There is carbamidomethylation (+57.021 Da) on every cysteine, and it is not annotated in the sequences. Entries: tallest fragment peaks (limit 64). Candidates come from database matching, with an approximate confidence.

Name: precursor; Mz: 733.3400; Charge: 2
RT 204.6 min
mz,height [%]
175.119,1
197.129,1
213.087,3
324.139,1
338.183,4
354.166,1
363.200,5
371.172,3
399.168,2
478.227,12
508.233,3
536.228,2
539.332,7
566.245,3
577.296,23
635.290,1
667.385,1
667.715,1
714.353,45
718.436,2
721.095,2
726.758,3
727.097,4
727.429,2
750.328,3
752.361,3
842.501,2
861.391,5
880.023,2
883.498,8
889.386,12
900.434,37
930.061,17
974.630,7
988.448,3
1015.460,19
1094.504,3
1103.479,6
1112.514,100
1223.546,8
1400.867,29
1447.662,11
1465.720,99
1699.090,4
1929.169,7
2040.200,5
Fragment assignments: {"175.119": "y1 +R", "363.200": "y3 +TS", "478.227": "y4 +D", "577.296": "y5 +V", "714.353": "y6 +H", "900.434": "y7 +W", "1015.460": "y8 +D", "508.233": "y8 2+", "1112.514": "y9 +P", "354.166": "b3 +(pyro)-QLE", "566.245": "b5 +PD", "889.386": "b7 +WH", "988.448": "b8 +V", "1103.479": "b9 +D", "1094.504": "y9-H2O", "1223.546": "y10-H2O", "197.129": "a2", "861.391": "a7", "213.087": "int. PD", "399.168": "int. PDW", "536.228": "int. PDWH", "635.290": "int. PDWHV"}
Top hit: (pyro)-QLEPDWHVDTSR
Certainty: 0.99
Modified residues: cyclisation to pyroglutamate on the N-terminus
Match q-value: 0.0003
From protein: Peroxisome biogenesis protein 22 (LOC112279997, A0A2K1KUS1)
Taxon: Physcomitrium patens

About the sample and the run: The sample is from Physcomitrium patens. The digesting enzyme was trypsin. Mass spectrometer: LTQ Orbitrap Velos.